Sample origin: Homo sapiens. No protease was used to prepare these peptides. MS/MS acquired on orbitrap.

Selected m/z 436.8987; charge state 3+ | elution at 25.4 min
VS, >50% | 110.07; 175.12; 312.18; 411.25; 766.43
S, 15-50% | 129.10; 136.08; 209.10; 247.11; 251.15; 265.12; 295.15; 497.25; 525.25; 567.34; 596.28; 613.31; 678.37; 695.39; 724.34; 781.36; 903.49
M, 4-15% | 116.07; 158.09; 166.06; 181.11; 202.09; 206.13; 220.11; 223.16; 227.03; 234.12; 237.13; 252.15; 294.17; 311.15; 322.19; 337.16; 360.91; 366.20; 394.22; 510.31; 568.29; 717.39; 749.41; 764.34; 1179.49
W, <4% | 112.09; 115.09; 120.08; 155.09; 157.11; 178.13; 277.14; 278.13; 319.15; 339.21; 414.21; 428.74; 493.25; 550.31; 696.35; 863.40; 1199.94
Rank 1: EYLHAQGVVHR
Match confidence: almost certain, 99%
Runners-up: n/a
Theoretical neutral mass: 1307.6735 Da
Error: +0.6 ppm
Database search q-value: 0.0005
Labelled peaks:
  110.07 H immonium
  112.09 R-17 immonium
  136.08 Y immonium
  157.11 y1-18
  158.09 y1-17
  175.12 y1
  181.11 HA-28 internal
  206.13 y3^2+
  209.10 HA internal
  223.16 LH-28 internal
  237.13 VH internal
  251.15 LH internal
  265.12 a2
  294.17 y2-18
  295.15 y2-17
  312.18 y2
  322.19 LHA internal
  337.16 HAQ internal
  394.22 y3-17
  411.25 y3
  414.21 YLH internal
  510.31 y4
  525.25 b4-18
  550.31 y5-17
  567.34 y5
  596.28 b5-18
  678.37 y6-17
  695.39 y6
  724.34 b6-18
  749.41 y7-17
  766.43 y7
  781.36 b7-18
  903.49 y8